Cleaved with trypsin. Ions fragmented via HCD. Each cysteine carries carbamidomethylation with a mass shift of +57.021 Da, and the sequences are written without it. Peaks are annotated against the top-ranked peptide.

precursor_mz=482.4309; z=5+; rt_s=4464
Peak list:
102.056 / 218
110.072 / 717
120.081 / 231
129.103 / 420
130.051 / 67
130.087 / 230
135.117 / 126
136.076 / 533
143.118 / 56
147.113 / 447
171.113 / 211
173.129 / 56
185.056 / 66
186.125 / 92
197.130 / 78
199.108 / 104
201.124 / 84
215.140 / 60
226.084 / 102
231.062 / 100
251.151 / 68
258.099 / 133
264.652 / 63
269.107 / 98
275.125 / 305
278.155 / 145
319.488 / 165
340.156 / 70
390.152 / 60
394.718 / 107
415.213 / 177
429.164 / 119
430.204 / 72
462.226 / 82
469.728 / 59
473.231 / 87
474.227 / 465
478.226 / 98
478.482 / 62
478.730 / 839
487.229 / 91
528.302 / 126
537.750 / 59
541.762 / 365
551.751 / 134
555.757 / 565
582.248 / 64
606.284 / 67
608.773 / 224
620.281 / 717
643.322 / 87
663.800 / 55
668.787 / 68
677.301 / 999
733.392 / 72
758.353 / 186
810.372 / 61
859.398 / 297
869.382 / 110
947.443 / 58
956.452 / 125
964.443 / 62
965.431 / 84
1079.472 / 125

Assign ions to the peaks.
102.056 imm(E), 110.072 imm(H), 129.103 y1-H2O, 130.087 y1-NH3, 136.076 imm(Y), 147.113 y1, 171.113 int PT-CO, 173.129 int IS-CO, 197.130 int VP, 199.108 int PT, 201.124 int IS, 231.062 int DD, 251.151 int IH, 264.652 y4^2, 269.107 int HM, 275.125 b2, 278.155 y2, 319.488 y8^3, 390.152 b3, 415.213 y3, 429.164 int PTDD, 430.204 y7^2, 469.728 y8-H2O^2, 474.227 b9^2, 478.730 y8^2, 528.302 y4, 555.757 b10^2, 620.281 b11^2, 643.322 y5, 668.787 b12-NH3^2, 677.301 b12^2, 758.353 y6, 859.398 y7, 947.443 b9, 956.452 y8

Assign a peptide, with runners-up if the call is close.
{"HHDSRISGGYENVPTDDIHMK": "very high, 99%"}

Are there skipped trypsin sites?
n = 1; after R5.

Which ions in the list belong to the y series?
y1, y2, y3, y4, y5, y6, y7 and y8.